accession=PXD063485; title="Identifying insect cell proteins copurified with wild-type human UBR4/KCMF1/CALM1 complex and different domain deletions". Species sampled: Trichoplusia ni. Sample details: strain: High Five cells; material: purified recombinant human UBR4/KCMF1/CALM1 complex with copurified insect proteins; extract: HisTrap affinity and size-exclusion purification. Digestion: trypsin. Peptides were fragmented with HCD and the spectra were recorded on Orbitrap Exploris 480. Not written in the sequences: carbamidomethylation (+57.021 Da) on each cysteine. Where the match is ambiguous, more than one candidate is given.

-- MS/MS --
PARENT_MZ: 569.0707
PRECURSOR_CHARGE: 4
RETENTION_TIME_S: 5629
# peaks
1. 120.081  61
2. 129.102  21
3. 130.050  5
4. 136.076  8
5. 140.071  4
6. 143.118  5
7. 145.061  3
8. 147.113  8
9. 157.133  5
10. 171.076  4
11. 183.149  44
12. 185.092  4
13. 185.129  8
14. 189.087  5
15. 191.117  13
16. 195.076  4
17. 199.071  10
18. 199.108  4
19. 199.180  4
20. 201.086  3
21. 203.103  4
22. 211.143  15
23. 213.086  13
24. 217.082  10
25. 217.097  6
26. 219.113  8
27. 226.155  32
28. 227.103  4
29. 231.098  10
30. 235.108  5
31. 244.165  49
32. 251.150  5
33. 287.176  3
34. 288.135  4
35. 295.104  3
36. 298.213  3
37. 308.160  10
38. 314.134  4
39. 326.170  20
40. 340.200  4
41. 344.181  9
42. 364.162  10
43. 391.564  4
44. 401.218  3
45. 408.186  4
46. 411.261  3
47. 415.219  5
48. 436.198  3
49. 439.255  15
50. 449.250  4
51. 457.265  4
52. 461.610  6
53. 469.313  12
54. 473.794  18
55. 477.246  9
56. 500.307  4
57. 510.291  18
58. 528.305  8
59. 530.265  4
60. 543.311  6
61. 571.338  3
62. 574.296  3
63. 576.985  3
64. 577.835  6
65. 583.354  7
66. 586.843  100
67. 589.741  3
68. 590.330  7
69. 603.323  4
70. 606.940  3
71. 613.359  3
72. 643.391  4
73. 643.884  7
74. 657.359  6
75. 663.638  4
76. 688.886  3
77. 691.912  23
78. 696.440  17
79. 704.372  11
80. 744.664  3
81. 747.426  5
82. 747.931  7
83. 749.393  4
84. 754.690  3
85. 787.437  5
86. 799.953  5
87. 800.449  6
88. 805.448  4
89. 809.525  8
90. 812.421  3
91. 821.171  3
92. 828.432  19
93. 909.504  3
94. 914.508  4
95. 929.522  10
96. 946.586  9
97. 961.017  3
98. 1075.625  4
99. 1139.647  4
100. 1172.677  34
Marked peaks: 586.84 (y10^2+), 120.08 (imm. F), 244.17 (y2), 183.15 (internal PI-CO), 1172.68 (y10), 226.16 (y2-H2O), 691.91 (y12^2+), 129.10 (y1-H2O), 326.17 (b3-H2O), 473.79 (y8^2+), 510.29 (b5-H2O), 696.44 (y6), 211.14 (internal PI), 439.26 (b4-H2O), 213.09 (b2-H2O), 191.12 (internal AF-CO), 469.31 (y4), 704.37 (internal PEHILN), 364.16 (internal PEH), 199.07 (internal SE-H2O), 217.08 (internal SE), 231.10 (b2), 946.59 (y8), 344.18 (b3), 477.25 (internal IPEH), 219.11 (internal AF), 528.31 (b5), 809.53 (y7), 147.11 (y1), 185.13 (internal LA), 747.93 (y13-H2O^2+ M+1), 583.35 (y5), 590.33 (internal PEHIL), 577.84 (y10-H2O^2+), 657.36 (b6-H2O), 461.61 (y12^3+), 800.45 (y14^2+ M+1), 217.10 (internal FS-H2O), 157.13 (internal LA-CO), 189.09 (internal SE-CO), 747.43 (y13-H2O^2+), 235.11 (internal FS), 799.95 (y14^2+), 251.15 (internal HI), 391.56 (y10^3+), 203.10 (a2), 314.13 (internal SEP), 643.39 (y11^2+), 500.31 (a5), 199.11 (internal EP-CO), 457.27 (b4), 227.10 (internal EP), 1075.63 (y9), 340.20 (internal NPK), 298.21 (internal ILA), 574.30 (internal PIPEH)
Top candidate: ETILAFSEPIPEHILNPKPK
Confidence: confident
Could also be: none in contention
Molecular formula: C106H169N25O30; Monoisotopic mass: 2272.2467 Da; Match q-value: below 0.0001; Neutral mass: 2272.254 Da; Order not shown by the fragments: E1-T2, S7-E8, P17-K18